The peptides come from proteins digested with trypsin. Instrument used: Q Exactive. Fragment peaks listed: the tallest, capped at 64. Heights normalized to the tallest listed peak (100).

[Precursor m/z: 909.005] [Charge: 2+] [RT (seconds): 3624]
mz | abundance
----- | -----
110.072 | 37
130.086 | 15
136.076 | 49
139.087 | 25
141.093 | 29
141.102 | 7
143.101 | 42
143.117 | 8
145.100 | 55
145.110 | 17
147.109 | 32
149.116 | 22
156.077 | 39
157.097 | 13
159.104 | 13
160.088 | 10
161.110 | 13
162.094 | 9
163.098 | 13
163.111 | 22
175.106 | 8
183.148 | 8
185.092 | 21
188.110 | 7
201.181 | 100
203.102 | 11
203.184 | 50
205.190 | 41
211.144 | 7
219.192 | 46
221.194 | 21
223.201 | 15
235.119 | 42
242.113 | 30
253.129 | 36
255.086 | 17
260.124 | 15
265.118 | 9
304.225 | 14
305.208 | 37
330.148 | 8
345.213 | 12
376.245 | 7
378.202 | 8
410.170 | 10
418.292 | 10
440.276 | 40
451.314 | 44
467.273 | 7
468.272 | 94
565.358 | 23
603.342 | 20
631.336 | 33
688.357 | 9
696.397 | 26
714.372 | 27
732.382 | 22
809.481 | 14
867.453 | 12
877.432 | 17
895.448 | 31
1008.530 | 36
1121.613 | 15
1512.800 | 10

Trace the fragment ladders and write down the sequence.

The neutral mass of the precursor (m/z 909.005, 2+) is 1815.995 Da.

The y ladder begins at 19.018 (water plus a proton) and is read from the C-terminus:
y1 451.314: +432.296 = K(+304.21)
y2 565.358: +114.044 = N
y3 696.397: +131.039 = M
y4 809.481: +113.084 = L/I
Gap from the last y ion to MH+: 1007.52 = a gap, not read here

The b-ion series, read from the N-terminus, with a start of 1.007 (one proton):
b1 468.272: +467.265 = Y with the terminal +304.21
b2 631.336: +163.064 = Y
b3 732.382: +101.046 = T
b4 895.448: +163.066 = Y
b5 1008.530: +113.082 = L/I
b6 1121.613: +113.083 = L/I
MH+ less water exceeds the last b ion by 677.38, corresponding to a gap, not read here

The matching sequence is [+304.2054]-YYTYLIMNK[+304.2054], which has a calculated mass of 1816.005 Da. Caveat: nothing in these steps tells L from I.

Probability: 99%
Marked peaks:
468.27: b1
136.08: immonium Y
451.31: y1
440.28: a1
1008.53: b5
631.34: b2
895.45: b4
714.37: b3-H2O
696.40: y3
565.36: y2
732.38: b3
603.34: a2
877.43: b4-H2O
1121.61: b6
809.48: y4
867.45: a4
378.20: TYL internal